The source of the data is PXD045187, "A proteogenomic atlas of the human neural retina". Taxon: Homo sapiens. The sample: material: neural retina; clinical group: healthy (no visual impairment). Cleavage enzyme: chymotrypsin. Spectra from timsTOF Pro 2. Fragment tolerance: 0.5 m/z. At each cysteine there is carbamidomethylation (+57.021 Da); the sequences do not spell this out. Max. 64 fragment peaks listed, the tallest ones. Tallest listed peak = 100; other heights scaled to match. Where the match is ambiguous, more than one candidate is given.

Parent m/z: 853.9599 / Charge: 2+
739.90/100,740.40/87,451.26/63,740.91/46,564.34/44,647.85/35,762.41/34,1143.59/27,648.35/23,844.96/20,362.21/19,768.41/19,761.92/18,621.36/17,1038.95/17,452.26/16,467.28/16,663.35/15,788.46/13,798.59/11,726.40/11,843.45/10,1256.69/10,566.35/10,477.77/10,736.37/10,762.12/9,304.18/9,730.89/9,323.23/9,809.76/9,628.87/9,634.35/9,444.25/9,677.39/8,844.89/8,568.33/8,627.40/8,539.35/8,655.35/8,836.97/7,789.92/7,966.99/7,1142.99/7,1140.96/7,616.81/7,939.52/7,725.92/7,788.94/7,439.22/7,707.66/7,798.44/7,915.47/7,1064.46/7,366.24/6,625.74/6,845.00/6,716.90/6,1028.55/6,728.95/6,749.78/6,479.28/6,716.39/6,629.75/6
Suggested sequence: LAHEIGFGSKVTTHPL
Assignment confidence: high, 99%
Calculated mass: 1705.9152 Da
Share of listed intensity explained: 41%
Species: Homo sapiens
Observed mass: 1705.905 Da
Order not shown by the fragments: L1-A2, H3-E4, G8-V11, P15-L16
Annotation: 304.18 b3-H2O, 366.24 y3, 451.26 b4, 452.26 b4 M+1, 467.28 y4, 564.34 b5, 568.33 y5, 621.36 b6, 628.87 y12(2+), 739.90 b14(2+), 761.92 y14(2+), 768.41 b7, 788.46 b15(2+) or y15-H2O(2+), 844.96 precursor-H2O(2+), 939.52 y9, 1143.59 y11, 1256.69 y12